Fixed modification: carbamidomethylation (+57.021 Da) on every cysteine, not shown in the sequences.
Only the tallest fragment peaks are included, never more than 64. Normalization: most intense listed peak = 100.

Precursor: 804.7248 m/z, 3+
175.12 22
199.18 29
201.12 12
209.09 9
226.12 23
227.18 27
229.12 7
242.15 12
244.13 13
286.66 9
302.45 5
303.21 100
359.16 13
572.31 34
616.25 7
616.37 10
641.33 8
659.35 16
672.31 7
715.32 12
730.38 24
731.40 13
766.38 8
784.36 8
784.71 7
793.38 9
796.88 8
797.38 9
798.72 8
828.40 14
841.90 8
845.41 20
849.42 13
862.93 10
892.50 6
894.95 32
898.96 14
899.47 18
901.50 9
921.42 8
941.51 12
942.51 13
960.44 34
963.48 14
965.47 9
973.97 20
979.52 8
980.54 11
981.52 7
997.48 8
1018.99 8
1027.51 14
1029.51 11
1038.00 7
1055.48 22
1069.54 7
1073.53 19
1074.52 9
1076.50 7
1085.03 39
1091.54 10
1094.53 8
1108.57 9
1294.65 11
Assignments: 175.12 y1 +R, 303.21 y2 +K, 572.31 y5 +PGD, 286.66 y5^2, 659.35 y6 +S, 730.38 y7 +A, 845.41 y8 +D, 672.31 y12^2, 849.42 y15^2 +LLQ, 898.96 y16^2 +V, 963.48 y17^2 +E, 1027.51 y18^2 +Q, 1085.03 y19^2 +D, 766.38 y20^3 +K, 244.13 b2 +DK, 359.16 b3 +D, 616.25 b5 +QE, 715.32 b6 +V, 828.40 b7 +L, 941.51 b8 +L, 1069.54 b9 +Q, 841.90 b14^2, 1055.48 b19^2, 641.33 y6-18, 784.36 y14-17^2, 1018.99 y18-17^2, 1076.50 y19-17^2, 226.12 b2-18, 960.44 b17-18^2, 798.72 prec-18^3, 199.18 LL-28 internal, 201.12 EV-28 internal, 227.18 LL internal, 229.12 EV internal, 242.15 LQ internal, 899.47 y16^2 13C, 942.51 b8 13C
Best match: DKDQEVLLQTFLDDASPGDKR and a sodium ion in place of a proton (+21.982 Da), position not fixed by the fragments
Est. probability: 0.90
Organism: Homo sapiens | Precursor neutral mass: 2411.153 Da

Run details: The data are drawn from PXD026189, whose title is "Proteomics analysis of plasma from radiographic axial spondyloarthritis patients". The analysed material came from Homo sapiens. Sample details: material: depleted plasma; treatment: adalimumab; clinical group: axial spondyloarthritis, non-responder. Protease for the digest: trypsin. Spectrometer: Q Exactive HF.